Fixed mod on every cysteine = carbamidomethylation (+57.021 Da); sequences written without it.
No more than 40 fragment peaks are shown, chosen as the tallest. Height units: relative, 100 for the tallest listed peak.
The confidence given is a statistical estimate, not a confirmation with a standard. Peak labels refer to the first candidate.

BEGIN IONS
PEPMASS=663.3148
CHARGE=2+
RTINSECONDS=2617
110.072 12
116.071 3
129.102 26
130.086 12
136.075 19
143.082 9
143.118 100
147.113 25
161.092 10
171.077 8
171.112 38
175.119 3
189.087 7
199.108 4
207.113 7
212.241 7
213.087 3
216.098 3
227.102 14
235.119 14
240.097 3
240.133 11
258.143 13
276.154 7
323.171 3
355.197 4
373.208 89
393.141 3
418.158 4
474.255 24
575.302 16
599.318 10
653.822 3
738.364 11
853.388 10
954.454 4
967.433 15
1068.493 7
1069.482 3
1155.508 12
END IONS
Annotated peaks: 147.113 is y1 | 276.154 is y2 | 373.208 is y3 | 474.255 is y4 | 575.302 is y5 | 738.364 is y6 | 853.388 is y7 | 967.433 is y8 | 1068.493 is y9 | 1155.508 is y10 | 171.112 is b2 | 258.143 is b3 | 129.102 is y1-18 | 130.086 is y1-17 | 355.197 is y3-18 | 240.133 is b3-18 | 143.118 is a2 | 161.092 is ST-28 internal | 171.077 is ST-18 internal | 189.087 is ST internal | 199.108 is TP internal | 216.098 is TN internal | 227.102 is PE internal | 393.141 is NDY internal | 418.158 is STND internal | 136.075 is imm. Y
Best hit: GLSTNDYTTPEK (very high)
Molecular formula: C56H88N14O23
Matched intensity: 86%
Bonds covered: 10 of 11
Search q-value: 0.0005
Observed mass: 1324.615 Da

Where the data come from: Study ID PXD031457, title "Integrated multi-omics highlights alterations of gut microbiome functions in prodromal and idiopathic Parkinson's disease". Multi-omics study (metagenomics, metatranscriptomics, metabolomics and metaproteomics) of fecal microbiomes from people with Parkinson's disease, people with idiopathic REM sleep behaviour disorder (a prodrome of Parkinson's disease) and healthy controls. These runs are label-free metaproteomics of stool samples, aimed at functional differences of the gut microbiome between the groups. Recorded for this sample: organism: human gut metagenome; material: feces; clinical group: idiopathic REM sleep behaviour disorder. Digestion was done with trypsin. Instrument of acquisition: Q Exactive HF.